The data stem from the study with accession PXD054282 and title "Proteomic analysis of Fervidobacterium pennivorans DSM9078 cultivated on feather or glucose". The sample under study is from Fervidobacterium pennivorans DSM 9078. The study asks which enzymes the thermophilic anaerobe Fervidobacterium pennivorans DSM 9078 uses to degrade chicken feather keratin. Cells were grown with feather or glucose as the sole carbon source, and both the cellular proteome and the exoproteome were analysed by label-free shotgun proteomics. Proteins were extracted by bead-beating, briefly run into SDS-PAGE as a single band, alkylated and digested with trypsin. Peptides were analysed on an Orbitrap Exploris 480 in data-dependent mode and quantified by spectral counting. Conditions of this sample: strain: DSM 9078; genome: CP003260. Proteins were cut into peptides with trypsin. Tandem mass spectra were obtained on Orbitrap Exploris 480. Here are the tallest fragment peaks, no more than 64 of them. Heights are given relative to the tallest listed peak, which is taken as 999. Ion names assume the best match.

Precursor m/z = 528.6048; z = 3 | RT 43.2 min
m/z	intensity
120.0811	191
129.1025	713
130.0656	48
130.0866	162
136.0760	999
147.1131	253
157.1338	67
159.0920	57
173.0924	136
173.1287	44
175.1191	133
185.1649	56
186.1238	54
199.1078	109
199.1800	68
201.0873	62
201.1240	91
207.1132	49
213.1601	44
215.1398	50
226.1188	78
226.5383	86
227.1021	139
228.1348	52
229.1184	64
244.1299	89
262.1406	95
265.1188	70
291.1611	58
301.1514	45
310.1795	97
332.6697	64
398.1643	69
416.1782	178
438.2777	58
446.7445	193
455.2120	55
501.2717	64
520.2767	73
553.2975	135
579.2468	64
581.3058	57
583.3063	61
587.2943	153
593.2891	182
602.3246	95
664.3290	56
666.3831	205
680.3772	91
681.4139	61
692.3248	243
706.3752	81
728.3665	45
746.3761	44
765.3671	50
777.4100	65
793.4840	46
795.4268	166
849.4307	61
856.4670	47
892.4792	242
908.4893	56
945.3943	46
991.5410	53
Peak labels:
147.1131,y1 +K
310.1795,y2 +Y
553.2975,y4 +DK
666.3831,y5 +I
795.4268,y6 +E
892.4792,y7 +P
446.7445,y7(2+)
706.3752,y11(2+)
301.1514,b3 +DGK
416.1782,b4 +D
692.3248,b6 +LY
129.1025,y1-18
130.0866,y1-17
777.4100,y6-18
398.1643,b4-18
664.3290,a6
186.1238,internal GK
199.1078,internal PE-28
201.1240,internal DL-28
227.1021,internal PE
229.1184,internal DL
244.1299,internal KD
455.2120,internal PEID
520.2767,internal KDLY
583.3063,internal PEIDK
746.3761,internal PEIDKY
136.0760,immonium Y
Top candidate: DGKDLYPEIDKYK
Estimated confidence: 99%
Mods: none; Precursor mass error: +3.0 ppm; Matched intensity: 63%; From protein: Family 4 glycosyl hydrolase, alpha-galactosidase/6-phospho-beta-glucosidase (Ferpe_1714, H9UE27); Residues: 212-224; Observed mass: 1582.793 Da; Residues the ladder does not order: D1-G2, L5-Y6, D10-K11